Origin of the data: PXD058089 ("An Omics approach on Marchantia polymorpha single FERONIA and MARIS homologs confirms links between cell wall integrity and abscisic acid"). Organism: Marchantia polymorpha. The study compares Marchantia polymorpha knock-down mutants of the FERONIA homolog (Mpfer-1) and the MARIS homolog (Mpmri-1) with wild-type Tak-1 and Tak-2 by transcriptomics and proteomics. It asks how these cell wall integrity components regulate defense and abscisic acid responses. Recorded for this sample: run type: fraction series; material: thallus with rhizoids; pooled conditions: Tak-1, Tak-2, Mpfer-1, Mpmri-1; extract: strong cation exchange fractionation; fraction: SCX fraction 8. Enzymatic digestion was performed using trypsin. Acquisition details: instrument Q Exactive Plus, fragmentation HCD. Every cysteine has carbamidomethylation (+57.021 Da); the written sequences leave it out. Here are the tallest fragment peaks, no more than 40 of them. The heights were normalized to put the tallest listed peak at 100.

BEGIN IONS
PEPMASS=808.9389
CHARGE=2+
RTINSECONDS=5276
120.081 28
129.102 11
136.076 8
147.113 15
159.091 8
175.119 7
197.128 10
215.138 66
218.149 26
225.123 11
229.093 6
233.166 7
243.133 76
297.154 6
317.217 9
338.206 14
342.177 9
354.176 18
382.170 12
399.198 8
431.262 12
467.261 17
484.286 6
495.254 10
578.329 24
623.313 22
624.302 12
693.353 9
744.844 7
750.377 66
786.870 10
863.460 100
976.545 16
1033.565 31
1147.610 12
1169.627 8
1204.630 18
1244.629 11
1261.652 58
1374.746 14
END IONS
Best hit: ELLGGNGILGDFNVAK (prob. 0.99)
Mods: none; Chemical formula: C72H117N19O23; Matched intensity: 83%; Protein's organism: Marchantia polymorpha; Measured neutral mass: 1615.863 Da
Fragment ions: imm. F 120.08, y1-H2O 129.10, y1 147.11, a2 215.14, y2 218.15, b2-H2O 225.12, int. GGN 229.09, b2 243.13, y3 317.22, b3-H2O 338.21, int. LGGN 342.18, y4 431.26, y5 578.33, b7-H2O 623.31, b7-NH3 624.30, y6 693.35, y7 750.38, y8 863.46, y9 976.55, y10 1033.57, y11 1147.61, y12 1204.63, y13-NH3 1244.63, y13 1261.65, y14 1374.75